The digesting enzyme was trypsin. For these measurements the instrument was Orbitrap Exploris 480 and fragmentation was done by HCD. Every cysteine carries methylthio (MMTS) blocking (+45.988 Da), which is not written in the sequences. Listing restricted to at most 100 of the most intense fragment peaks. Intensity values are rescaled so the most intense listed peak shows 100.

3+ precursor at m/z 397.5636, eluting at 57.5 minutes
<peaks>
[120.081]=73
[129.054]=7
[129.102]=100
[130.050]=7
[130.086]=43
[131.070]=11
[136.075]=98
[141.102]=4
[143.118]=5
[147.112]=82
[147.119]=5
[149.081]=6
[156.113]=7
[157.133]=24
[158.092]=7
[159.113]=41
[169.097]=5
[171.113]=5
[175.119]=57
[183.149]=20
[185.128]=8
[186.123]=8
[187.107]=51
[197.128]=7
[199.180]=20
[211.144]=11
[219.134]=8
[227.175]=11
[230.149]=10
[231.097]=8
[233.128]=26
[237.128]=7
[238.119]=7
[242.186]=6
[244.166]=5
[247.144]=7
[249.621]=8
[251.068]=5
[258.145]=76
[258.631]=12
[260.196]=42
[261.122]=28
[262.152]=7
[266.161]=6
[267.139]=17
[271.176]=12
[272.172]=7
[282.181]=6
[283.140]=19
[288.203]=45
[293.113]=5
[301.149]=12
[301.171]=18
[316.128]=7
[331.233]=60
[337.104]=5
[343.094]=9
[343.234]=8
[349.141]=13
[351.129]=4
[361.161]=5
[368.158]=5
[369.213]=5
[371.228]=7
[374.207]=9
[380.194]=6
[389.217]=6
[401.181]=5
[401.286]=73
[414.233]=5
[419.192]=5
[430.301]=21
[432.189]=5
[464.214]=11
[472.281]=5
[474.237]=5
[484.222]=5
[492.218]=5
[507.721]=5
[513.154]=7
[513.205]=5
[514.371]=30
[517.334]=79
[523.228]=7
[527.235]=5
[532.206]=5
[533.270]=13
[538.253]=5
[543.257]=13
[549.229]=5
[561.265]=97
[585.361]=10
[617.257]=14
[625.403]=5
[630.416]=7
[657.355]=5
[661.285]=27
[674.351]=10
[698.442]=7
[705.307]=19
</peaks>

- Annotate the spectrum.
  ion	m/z
y1	147.112
y2	260.196
y3	331.233
y4	430.301
y5	517.334
y6	630.416
b3	301.149
b5	561.265
b6	674.351
y1-18	129.102
y1-17	130.086
y2-18	242.186
b3-18	283.140
b4-18	380.194
b5-18	543.257
a5	533.270
int(SVA)	258.145
int(ISVA)	371.228
int(PYI)	374.207
int(KPY)	389.217
imm Y	136.075

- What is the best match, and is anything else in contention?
  DGKPYISVAIK, 99%